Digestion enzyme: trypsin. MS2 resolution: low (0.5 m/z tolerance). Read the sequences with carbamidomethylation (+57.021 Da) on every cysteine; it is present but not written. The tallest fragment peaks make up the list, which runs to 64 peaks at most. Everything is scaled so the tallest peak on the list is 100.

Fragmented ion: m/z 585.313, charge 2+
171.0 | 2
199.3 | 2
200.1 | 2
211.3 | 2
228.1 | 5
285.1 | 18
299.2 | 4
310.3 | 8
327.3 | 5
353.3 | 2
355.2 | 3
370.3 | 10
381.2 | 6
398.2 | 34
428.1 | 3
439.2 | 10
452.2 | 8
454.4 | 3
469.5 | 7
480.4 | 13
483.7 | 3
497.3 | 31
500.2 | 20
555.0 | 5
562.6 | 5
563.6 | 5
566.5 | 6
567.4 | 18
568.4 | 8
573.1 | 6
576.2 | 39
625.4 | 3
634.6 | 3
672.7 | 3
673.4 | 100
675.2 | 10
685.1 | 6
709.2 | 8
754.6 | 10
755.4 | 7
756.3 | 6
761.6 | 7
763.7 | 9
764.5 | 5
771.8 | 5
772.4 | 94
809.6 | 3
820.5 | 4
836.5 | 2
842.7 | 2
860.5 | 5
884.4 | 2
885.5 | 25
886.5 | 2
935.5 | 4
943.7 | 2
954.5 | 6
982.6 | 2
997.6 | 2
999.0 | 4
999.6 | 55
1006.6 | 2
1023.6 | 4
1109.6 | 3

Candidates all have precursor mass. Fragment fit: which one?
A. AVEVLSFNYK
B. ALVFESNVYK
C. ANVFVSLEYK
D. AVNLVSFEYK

Candidate D. Matched b and y ions per candidate: 7 for A, 6 for B, 6 for C and 13 for D.

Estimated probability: 0.99
Interpreted peaks:
- 285.1: b3+
- 310.3: y2+
- 370.3: a4+
- 381.2: b4-NH3+
- 398.2: b4+
- 439.2: y3+
- 480.4: b5-NH3+
- 497.3: b5+
- 500.2: y8++
- 566.5: b6-H2O+
- 567.4: b6-NH3+
- 576.2: precursor-H2O++
- 673.4: y5+
- 772.4: y6+
- 860.5: b8+
- 885.5: y7+
- 886.5: y7+ isotope
- 999.6: y8+
- 1006.6: b9-NH3+
- 1023.6: b9+